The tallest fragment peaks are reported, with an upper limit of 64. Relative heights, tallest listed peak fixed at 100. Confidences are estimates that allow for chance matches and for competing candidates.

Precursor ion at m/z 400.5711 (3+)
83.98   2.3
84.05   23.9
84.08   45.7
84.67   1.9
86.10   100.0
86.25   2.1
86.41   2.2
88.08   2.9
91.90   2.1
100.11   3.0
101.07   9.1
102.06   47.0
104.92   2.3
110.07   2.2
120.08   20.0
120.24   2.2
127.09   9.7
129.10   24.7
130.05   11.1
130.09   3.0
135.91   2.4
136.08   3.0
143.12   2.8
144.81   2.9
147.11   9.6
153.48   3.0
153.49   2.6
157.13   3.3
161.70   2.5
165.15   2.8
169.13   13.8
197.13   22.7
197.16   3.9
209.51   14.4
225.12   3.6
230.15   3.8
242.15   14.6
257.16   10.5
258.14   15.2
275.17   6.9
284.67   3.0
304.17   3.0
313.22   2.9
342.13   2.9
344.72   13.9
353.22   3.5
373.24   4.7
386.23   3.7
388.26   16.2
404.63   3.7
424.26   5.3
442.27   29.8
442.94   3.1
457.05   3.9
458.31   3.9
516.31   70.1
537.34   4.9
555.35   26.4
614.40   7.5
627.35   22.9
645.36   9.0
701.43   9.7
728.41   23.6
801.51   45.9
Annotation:
147.11 → y1 +K
275.17 → y2 +Q
388.26 → y3 +L
230.15 → y4++ +A
516.31 → y5 +G
645.36 → y6 +E
313.22 → b3 +KLA
442.27 → b4 +E
555.35 → b5 +L
129.10 → y1-H2O
130.09 → y1-NH3
257.16 → y2-H2O
258.14 → y2-NH3
627.35 → y6-H2O
424.26 → b4-H2O
537.34 → b5-H2O
242.15 → int(LQ)
84.05 → Imm-E-H2O
84.08 → Imm-K-NH3
86.10 → Imm-L/I
101.07 → Imm-Q
102.06 → Imm-E
Interpretation: KLAELEGALQK
Reliability: 99%
Close rivals: n/a
Modified residues: none; Matched intensity: 64%; Stretches of unproven order: K1-A3

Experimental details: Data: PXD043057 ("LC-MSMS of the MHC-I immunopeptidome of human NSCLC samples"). Origin (species): Homo sapiens. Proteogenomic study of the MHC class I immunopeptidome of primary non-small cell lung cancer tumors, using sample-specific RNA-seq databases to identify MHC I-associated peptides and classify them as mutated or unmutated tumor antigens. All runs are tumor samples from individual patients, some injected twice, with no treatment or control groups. The sample: material: lung tumor tissue; clinical group: non-small cell lung carcinoma; extract: MHC class I immunoprecipitation (W6/32), eluted peptides. Digestion protocol: none (no protease). Run on orbitrap.